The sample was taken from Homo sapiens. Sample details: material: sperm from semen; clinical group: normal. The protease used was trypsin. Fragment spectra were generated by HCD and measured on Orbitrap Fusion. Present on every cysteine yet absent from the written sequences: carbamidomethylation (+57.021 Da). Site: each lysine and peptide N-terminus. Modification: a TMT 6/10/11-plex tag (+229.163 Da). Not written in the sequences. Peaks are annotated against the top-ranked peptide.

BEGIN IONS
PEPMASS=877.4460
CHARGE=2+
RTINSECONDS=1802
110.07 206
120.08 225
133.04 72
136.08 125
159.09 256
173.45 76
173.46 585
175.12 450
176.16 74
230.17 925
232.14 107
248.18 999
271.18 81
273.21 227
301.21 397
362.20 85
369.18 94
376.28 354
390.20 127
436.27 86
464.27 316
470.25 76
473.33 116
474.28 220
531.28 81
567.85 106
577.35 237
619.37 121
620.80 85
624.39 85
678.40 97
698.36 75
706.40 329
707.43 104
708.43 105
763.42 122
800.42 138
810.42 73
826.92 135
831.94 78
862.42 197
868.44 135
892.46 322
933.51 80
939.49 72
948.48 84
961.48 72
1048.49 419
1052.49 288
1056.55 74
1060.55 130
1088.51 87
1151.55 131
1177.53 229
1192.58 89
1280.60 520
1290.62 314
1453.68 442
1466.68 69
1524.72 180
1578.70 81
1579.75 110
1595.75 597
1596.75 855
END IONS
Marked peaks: y1 +R = 175.12, y3 +WL = 474.28, y6 +CVE = 862.42, y8 +GE = 1048.49, y9 +E = 1177.53, y10 +L = 1290.62, y11 +Y = 1453.68, b1 +A = 301.21, b2 +Y = 464.27, b3 +L = 577.35, b4 +E = 706.40, b5 +G = 763.42, b6 +E = 892.46, b7 +C = 1052.49, b8 +V = 1151.55, b9 +E = 1280.60, b10 +W = 1466.68, y2-NH3 = 271.18, a1 = 273.21, a2 = 436.27, a4 = 678.40, precursor-H2O 2+ = 868.44, C(cam) immonium = 133.04, Y immonium = 136.08, W immonium = 159.09, whole tag = 230.17
Possible identities:
1. AYLEGECVEWLR (99%)
Molecular formula: C76[13C]4H121N18[15N]O23S
Theoretical neutral mass: 1752.8708 Da
Matched intensity: 51%
Source protein: HLA class I histocompatibility antigen, B alpha chain (HLA-B, P01889)
Residues: 182-193
Protein's organism: Homo sapiens
Residues whose order the peaks leave open: none